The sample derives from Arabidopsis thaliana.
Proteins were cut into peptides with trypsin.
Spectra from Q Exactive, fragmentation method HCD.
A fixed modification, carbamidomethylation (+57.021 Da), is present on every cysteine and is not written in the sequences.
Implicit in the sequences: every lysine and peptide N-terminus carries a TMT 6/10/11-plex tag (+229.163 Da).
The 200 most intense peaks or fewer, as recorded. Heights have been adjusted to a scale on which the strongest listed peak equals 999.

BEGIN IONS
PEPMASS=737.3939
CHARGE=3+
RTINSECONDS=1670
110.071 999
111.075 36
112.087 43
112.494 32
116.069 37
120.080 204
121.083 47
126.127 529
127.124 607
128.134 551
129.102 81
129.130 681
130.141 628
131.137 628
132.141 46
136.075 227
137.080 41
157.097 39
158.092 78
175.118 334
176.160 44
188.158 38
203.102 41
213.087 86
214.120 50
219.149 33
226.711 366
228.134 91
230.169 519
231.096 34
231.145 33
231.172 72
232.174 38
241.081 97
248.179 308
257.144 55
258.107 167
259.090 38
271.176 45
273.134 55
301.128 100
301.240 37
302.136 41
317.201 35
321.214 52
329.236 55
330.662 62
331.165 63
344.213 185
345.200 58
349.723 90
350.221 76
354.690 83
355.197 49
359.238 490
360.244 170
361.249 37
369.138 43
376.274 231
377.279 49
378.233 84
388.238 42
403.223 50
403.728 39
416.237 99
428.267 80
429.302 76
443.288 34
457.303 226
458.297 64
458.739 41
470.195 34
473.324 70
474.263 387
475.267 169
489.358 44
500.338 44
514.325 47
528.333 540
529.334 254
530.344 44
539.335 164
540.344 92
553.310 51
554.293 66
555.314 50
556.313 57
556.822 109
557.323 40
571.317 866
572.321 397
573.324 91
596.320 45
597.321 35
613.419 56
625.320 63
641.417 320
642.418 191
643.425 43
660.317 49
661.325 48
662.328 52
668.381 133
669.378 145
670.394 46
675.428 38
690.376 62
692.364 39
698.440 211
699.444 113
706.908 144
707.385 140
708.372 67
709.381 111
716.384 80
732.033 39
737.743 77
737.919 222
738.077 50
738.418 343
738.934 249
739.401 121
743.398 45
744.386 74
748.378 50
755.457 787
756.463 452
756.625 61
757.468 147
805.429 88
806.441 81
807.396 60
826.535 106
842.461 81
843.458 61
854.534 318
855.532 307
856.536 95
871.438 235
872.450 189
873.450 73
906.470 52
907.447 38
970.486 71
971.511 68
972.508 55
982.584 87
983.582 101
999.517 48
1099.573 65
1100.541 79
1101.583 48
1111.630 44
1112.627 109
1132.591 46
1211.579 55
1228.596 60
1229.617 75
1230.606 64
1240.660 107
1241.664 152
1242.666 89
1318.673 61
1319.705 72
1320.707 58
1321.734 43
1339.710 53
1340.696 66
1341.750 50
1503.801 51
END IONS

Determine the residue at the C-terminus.
That is arginine (R).

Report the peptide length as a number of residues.
18 residues long.

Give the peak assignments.
y1 +R at 175.12; y3 +AL at 359.24; y4 +N(deam) at 474.26; y5 +P at 571.32; y6 +H at 708.37; y6^2+ at 354.69; y7 +Y at 871.44; y8 +V at 970.49; y10 +EE at 1228.60; b1 +N at 344.21; b2 +I at 457.30; b3 +A at 528.33; b4 +I at 641.42; b5 +G at 698.44; b6 +G at 755.46; b7 +V at 854.53; b8 +Q at 982.58; b9 +E at 1111.63; b10 +E at 1240.66; b11 +V at 1339.71; y1-NH3 at 158.09; y2-NH3 at 271.18; y5-NH3 at 554.29; y10-NH3 at 1211.58; b11-H2O at 1321.73; a2 at 429.30; a3 at 500.34; a4 at 613.42; a7 at 826.54; internal-GV-CO at 129.10; internal-GV at 157.10; internal-PN(deam) at 213.09; internal-GGV at 214.12; internal-VQ at 228.13; internal-EE-CO at 231.10; internal-EE-H2O at 241.08; internal-QE at 258.11; internal-EE at 259.09; internal-YH-CO at 273.13; internal-YH at 301.13; imm(H) at 110.07; imm(R-NH3) at 112.09; imm(Y) at 136.08; whole tag at 230.17; reporter ion at 126.13; reporter ion at 127.12; reporter ion at 128.13; reporter ion at 129.13; reporter ion at 130.14; reporter ion at 131.14; imm(H) isotope at 111.08; reporter ion isotope at 132.14; imm(Y) isotope at 137.08; whole tag isotope at 231.17; internal-YH isotope at 302.14; y6^2+ isotope at 355.20; y3 isotope at 360.24; y3 2nd isotope at 361.25; y4 isotope at 475.27; b3 isotope at 529.33; b3 2nd isotope at 530.34; y5 isotope at 572.32; y5 2nd isotope at 573.32; b4 isotope at 642.42; b4 2nd isotope at 643.43; b5 isotope at 699.44; b6 isotope at 756.46; b6 2nd isotope at 757.47; b7 isotope at 855.53; b7 2nd isotope at 856.54; y7 isotope at 872.45; y7 2nd isotope at 873.45; b8 isotope at 983.58; y10 isotope at 1229.62; y10 2nd isotope at 1230.61; b10 isotope at 1241.66; b10 2nd isotope at 1242.67; b11 isotope at 1340.70

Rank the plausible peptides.
NIAIGGVQEEVYHPN(deam)ALR
How sure: 0.99

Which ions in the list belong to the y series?
y1, y3, y4, y5, y6, y7, y8 and y10.

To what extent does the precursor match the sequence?
The calculated m/z equals 737.3971; accordingly, the error equals -4.3 ppm.

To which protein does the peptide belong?
Aquaporin TIP1-2 (TIP1-2, Q41963), residues 5 to 22.